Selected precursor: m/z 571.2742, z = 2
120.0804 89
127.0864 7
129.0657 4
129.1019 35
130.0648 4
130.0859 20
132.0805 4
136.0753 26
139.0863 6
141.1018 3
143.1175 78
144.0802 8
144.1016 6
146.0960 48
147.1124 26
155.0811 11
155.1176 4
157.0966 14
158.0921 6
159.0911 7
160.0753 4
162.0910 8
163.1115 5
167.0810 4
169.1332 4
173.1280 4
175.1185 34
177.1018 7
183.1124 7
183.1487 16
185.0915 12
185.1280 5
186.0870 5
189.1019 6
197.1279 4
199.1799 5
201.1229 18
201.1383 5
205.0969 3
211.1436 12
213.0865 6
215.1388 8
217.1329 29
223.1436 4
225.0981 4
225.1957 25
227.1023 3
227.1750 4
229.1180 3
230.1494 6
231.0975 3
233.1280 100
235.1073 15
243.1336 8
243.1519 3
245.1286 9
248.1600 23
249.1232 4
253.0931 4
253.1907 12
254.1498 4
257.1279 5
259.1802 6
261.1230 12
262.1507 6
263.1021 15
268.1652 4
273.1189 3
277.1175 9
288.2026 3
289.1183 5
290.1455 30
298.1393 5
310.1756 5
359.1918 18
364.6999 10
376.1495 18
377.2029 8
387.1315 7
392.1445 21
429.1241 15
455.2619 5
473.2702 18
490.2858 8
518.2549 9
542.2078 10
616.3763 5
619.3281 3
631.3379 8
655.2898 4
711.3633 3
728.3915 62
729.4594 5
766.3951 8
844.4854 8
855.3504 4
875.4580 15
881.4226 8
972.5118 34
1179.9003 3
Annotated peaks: y1+ at 147.11; y2+ at 248.16; y3+ at 377.20; y4+ at 490.29; y5+ at 619.33; y6+ at 766.40; y7+ at 881.42; b2+ at 261.12; b3+ at 376.15; y1-H2O+ at 129.10; y1-NH3+ at 130.09; y2-H2O+ at 230.15; y3-H2O+ at 359.19; a2+ at 233.13; internal DFE at 392.14; imm(F) at 120.08
Call: [+26.0157]-SFDFEIETK
Assignment confidence: 85%
Theoretical neutral mass: 1140.5339 Da; Mass error: -0.1 ppm; Bonds covered: 7 of 8; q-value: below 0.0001; Neutral mass: 1140.534 Da; Order not fixed by the main ion series: S1-F2

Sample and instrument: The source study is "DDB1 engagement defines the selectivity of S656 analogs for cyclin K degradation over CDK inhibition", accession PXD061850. Sampled organism(s): Homo sapiens. Experimental condition: strain: OCI-AML5; material: cells. The digesting enzyme was trypsin. The instrument was Q Exactive HF, and the fragmentation method was HCD.